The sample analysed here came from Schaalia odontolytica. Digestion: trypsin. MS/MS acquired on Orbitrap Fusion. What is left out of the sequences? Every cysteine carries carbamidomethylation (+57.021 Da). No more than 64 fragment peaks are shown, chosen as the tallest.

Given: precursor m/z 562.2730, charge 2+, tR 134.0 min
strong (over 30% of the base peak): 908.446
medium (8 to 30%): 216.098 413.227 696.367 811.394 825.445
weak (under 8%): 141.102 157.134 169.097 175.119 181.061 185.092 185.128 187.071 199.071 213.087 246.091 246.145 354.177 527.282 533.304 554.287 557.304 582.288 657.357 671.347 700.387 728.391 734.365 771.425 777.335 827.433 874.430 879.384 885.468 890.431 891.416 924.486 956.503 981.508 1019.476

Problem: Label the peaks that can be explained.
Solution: 175.12 (y1 +R); 533.30 (y5); 696.37 (y6 +Y); 811.39 (y7 +D); 908.45 (y8 +P); 216.10 (b2 +SQ); 890.43 (y8-H2O); 891.42 (y8-NH3); 1019.48 (y9-NH3); 199.07 (b2-NH3); 185.09 (internal PD-CO); 213.09 (internal PD)

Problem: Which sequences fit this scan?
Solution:
1. SQPDYGSLTR (0.99)

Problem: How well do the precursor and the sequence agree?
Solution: Calculated m/z 562.2726 implies an error of +0.8 ppm.

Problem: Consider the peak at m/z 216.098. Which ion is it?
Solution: Peak m/z 216.098 -> b2: the first 2 residues (SQ), charge 1+.